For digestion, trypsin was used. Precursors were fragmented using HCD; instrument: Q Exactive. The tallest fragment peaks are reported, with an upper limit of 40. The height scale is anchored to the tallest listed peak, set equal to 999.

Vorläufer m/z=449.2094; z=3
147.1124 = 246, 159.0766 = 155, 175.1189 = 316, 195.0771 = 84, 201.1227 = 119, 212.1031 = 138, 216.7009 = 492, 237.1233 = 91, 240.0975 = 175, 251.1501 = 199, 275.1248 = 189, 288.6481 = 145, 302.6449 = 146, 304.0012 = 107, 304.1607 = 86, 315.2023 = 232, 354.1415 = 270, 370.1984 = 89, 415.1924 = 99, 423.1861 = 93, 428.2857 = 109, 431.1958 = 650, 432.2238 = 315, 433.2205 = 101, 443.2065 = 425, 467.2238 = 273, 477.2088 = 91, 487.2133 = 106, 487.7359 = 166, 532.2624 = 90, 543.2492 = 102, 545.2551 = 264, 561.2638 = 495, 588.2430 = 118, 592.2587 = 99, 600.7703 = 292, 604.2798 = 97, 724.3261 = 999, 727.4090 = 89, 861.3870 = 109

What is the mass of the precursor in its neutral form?
(m/z − 1.00728) × 3 = 1344.606 Da.

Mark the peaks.
175.1189 y1
240.0975 b2-NH3
251.1501 int(LH)
302.6449 b5-H2O²⁺
304.1607 y2
354.1415 b3-H2O
415.1924 y3-NH3
431.1958 y6²⁺
432.2238 y3
443.2065 p-H2O³⁺
467.2238 b4-H2O
487.7359 y7²⁺
543.2492 y4-H2O
545.2551 y8²⁺
561.2638 y4
600.7703 y9-NH3²⁺
604.2798 b5-H2O
724.3261 y5
861.3870 y6

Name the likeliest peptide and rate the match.
QQDLHYEQER
ID confidence: 0.99

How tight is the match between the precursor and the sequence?
Using the theoretical m/z of 449.2092, one obtains an error of +0.4 ppm.